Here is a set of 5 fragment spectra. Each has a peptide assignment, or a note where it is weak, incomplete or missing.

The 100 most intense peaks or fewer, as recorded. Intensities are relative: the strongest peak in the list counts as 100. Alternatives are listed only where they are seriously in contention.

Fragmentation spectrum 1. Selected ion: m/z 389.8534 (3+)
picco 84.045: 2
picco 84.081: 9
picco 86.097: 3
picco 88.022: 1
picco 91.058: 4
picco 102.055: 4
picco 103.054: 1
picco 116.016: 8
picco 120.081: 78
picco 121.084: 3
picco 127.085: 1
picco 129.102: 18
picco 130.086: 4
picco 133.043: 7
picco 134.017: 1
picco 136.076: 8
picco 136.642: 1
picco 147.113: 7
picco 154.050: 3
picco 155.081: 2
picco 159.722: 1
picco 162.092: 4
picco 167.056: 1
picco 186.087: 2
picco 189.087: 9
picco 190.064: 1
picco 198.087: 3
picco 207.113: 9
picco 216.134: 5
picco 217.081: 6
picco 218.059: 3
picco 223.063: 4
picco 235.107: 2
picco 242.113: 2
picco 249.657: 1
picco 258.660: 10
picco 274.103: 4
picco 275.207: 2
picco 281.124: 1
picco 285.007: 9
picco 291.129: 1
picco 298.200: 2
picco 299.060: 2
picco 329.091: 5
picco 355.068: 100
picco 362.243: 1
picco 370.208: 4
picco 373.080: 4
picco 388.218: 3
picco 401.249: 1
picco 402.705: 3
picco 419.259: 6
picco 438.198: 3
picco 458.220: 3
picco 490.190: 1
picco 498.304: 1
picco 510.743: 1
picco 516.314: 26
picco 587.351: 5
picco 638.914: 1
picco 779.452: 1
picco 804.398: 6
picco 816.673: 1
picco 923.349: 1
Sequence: FSEGC(cam)APGSKK, almost certain, 99%
Modifications: carbamidomethylation on C5; Share of listed intensity explained: 52%; Species: Homo sapiens
Peak annotations:
immonium F 120.081
y5 516.314
y1-H2O 129.102
y5^2 258.660
immonium K-NH3 84.081
a2 207.113
immonium C(cam) 133.043
y1 147.113
y8 804.398
y4 419.259
y6 587.351
int. PGSK 370.208
int. SEG 274.103
y1-NH3 130.086
immonium E 102.055
immonium F iso1 121.084
y9-H2O^2 458.220
y8^2 402.705
immonium E-H2O 84.045
int. PGS 242.113
b2 235.107
y2 275.207
y10^2 510.743
y4-H2O 401.249
y5-H2O 498.304
y3 362.243
y5-H2O^2 249.657

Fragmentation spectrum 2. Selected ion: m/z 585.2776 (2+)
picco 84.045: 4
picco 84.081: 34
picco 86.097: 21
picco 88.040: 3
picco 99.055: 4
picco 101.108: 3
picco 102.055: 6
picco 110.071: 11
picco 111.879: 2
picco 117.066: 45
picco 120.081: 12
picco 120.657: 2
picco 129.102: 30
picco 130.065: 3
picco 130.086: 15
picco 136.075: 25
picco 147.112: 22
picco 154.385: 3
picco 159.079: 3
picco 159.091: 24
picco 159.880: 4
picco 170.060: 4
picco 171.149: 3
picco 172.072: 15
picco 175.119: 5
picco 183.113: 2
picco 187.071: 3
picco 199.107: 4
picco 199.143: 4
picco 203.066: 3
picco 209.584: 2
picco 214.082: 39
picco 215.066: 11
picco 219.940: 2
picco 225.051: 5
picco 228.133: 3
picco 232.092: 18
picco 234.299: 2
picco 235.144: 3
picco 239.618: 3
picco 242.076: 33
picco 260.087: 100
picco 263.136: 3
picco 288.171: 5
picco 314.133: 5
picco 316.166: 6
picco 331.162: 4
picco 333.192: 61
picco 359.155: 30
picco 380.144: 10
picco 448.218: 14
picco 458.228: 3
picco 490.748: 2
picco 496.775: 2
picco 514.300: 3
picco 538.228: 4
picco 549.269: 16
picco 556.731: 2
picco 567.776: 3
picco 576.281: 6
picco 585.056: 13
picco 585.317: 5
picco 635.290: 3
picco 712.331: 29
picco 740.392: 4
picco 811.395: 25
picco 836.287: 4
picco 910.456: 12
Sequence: (cam)-SDVVYTDWK, more likely than not, 65% / SD(cam)VVYTDWK, less likely, 10%
The doubt is over which residue is modified.
Peak annotations, assuming the first:
b2 260.087
y2 333.192
a1 117.066
immonium K-NH3 84.081
b2-H2O 242.076
b3 359.155
y1-H2O 129.102
y5 712.331
immonium Y 136.075
y6 811.395
immonium W 159.091
y1 147.112
a2 232.092
y4 549.269
y1-NH3 130.086
y3 448.218
y7 910.456
int. YTD 380.144
y2-NH3 316.166
a3 331.162
int. VV 199.143
int. VV-CO 171.149
int. VY 263.136
immonium D 88.040
b4 458.228
int. VY-CO 235.144
immonium K 101.108

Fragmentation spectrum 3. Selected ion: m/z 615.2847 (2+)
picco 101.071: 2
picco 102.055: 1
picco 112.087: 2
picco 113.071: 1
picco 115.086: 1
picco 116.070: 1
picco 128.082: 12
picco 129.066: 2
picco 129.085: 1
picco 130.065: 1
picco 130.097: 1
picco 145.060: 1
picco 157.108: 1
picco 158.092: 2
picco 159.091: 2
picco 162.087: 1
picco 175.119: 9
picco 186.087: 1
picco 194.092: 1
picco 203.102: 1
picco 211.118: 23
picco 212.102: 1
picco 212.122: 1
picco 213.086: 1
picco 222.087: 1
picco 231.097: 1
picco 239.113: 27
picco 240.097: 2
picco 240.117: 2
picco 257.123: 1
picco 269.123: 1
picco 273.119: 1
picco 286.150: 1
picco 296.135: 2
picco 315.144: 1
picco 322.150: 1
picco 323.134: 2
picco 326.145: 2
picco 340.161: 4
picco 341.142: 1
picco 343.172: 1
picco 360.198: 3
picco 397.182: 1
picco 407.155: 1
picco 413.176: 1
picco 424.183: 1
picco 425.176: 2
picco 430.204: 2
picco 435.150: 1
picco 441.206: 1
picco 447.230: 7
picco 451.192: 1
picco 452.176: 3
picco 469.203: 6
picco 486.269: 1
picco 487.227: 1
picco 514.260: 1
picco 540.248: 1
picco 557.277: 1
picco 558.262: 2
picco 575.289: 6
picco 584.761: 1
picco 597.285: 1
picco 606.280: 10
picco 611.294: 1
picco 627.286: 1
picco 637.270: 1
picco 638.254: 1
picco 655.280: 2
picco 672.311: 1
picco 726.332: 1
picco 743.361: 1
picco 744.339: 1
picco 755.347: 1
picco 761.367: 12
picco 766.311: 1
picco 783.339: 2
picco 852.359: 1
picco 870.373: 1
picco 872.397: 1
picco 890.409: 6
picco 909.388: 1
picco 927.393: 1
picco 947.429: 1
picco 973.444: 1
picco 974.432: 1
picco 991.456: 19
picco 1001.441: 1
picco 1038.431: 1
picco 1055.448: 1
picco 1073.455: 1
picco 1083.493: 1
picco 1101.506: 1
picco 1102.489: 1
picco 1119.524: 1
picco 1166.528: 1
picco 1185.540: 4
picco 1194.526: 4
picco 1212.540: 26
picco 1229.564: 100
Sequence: not identified

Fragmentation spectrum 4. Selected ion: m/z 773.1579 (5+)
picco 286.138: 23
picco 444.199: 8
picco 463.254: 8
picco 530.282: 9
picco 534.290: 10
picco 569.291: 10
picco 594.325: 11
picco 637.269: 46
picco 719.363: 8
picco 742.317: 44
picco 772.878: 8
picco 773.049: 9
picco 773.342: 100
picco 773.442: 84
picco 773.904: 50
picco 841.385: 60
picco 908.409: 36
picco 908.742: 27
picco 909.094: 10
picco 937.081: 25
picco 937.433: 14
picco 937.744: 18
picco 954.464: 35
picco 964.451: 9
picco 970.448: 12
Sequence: HEVTGW(diox)VLVSPLSKEDAGEYEC(cam)HASNSQGQASASAK, less likely, 35%
Peak annotations:
b7 841.385
b6 742.317
b8 954.464
y27^3 937.081
y6 534.290
y8 719.363
y5 463.254

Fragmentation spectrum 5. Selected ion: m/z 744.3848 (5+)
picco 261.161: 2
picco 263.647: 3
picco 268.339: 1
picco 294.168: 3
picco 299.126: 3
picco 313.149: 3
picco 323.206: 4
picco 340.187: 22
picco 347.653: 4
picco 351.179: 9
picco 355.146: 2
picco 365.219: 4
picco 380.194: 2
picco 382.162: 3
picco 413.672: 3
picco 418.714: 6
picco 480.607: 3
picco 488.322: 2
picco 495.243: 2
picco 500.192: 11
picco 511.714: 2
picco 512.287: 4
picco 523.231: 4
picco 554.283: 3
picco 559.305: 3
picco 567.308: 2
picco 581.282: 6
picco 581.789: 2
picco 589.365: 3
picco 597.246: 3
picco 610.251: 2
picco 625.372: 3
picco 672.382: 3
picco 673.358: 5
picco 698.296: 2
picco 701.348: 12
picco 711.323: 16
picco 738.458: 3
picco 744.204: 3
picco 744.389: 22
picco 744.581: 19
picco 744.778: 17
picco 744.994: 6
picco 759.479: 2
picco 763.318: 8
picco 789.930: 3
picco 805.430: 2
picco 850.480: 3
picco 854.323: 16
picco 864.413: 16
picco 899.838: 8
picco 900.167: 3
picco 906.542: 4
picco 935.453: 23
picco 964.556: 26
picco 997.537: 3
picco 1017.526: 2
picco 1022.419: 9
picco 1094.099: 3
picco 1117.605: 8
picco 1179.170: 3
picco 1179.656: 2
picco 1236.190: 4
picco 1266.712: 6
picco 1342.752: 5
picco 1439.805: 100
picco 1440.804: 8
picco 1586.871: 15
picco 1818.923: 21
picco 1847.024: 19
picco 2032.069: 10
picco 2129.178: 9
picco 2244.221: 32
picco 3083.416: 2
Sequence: THTC(cam)PPC(cam)PAPELLGGPSVFLFPPKPK(cam)DTLMISR, less likely, 20% / THTC(cam)PPC(cam)PAPELLGGPSVFLFPPKPKDTLM(cam)ISR, less likely, 5% / THTC(cam)PPC(cam)PAPELLGGPSVFLFPPKPKD(cam)TLMISR, less likely, 5%
The doubt is over which residue is modified.
Peak annotations, assuming the first:
y12 1439.805
y20 2244.221
prec^5 744.389
int. PEL 340.187
y15 1847.024
b7 854.323
y13 1586.871
b4 500.192
b9 1022.419
y9 1117.605
y12 iso1 1440.804
y11 1342.752
int. PPC(cam)PA 523.231
int. PPK 323.206
b6^2 347.653
b5 597.246
b5^2 299.126
y9^2 559.305
y12^3 480.607
y14^2 850.480
y19^2 1094.099
int. FL 261.161
int. C(cam)PP 355.146
b9^2 511.714

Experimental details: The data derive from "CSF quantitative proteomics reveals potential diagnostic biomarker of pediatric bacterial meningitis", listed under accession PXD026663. The origin of the sample is Homo sapiens. CSF 50 ul, RapigestSF denaturation, DTT reduction, IAM alkylation, overnight trypsin digestion, desalting; nanoLC (EASY-nLC 1000) Q Exactive Plus, 120 min gradient, DDA HCD. Peptides were produced with trypsin as the protease. The software merged each recognised isotope cluster into one peak at charge 1.